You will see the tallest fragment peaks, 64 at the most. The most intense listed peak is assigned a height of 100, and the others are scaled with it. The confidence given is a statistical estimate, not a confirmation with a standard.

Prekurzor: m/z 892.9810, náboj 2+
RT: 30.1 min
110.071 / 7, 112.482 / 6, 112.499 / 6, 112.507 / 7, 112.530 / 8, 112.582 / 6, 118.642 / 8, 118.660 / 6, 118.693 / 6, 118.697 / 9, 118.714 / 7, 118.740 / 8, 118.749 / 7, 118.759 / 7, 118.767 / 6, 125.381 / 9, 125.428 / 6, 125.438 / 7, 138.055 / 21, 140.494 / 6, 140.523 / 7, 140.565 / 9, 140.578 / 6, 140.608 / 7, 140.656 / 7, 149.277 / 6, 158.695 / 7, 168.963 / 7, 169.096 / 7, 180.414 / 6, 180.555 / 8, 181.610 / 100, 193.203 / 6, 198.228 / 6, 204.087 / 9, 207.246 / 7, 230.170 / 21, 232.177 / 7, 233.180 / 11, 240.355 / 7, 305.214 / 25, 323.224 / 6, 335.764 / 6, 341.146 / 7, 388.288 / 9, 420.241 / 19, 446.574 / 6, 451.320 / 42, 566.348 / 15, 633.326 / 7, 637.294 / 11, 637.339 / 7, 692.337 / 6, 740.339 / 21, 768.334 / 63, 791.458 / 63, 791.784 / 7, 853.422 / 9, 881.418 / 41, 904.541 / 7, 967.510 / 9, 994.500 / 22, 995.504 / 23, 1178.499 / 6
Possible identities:
#1 (+304.21)-DC(+57.02)GMILPQDK(+304.21): confident
PTMs: a TMTpro tag on the N-terminus, carbamidomethylation on C2 and a TMTpro tag on K10 | Molecular formula: C64[13C]14H131N15[15N]4O23S2 | Monoisotopic mass: 1783.9458 Da | Error: +0.9 ppm | Explained intensity: 44% | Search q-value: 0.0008 | Species: Homo sapiens | Neutral mass: 1783.947 Da
Explained peaks:
451.320 → y1
566.348 → y2
791.458 → y4
904.541 → y5
420.241 → b1
637.294 → b3
768.334 → b4
881.418 → b5
994.500 → b6
740.339 → a4
853.422 → a5
341.146 → internal PQD
305.214 → tag ion
995.504 → b6+i

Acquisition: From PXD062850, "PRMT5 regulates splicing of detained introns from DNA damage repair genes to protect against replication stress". In terms of species, the sample is from Homo sapiens. Sample conditions: material: Merkel cell carcinoma cells. Protease used: trypsin. For these measurements the instrument was Orbitrap Eclipse and fragmentation was done by HCD.